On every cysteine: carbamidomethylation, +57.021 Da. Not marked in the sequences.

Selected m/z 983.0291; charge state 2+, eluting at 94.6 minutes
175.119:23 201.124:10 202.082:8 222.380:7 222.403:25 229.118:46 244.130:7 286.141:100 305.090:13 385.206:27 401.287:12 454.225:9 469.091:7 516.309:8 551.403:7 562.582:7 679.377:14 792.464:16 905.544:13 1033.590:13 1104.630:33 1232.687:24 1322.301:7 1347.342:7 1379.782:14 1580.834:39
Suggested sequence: [Formyl]-SIGVSNFQAQLLYDLLR [75%]; alternatively S[Formyl]IGVSNFQAQLLYDLLR [10%]; alternatively other [15%]
Protein match: NADP-dependent oxidoreductase domain-containing protein (SMACR_04649, A0A8S8ZGR5); Protein positions: 273-289; Protein's organism: Sordaria macrospora; Precursor neutral mass: 1964.044 Da
Fragment assignments for the leading candidate:
ion	m/z
y1	175.119
y3	401.287
y4	516.309
y5	679.377
y6	792.464
y7	905.544
y8	1033.590
y9	1104.630
y10	1232.687
y11	1379.782
y13	1580.834
b2	229.118
b3	286.141
b4	385.206
b5-H2O	454.225
a2	201.124
int(SN)	202.082
int(GVS)	244.130

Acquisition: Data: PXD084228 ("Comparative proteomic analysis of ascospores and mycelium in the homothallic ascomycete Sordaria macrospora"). Sample source (organism): Sordaria macrospora. Cleaved with trypsin. Fragmentation: HCD; instrument: Q Exactive HF.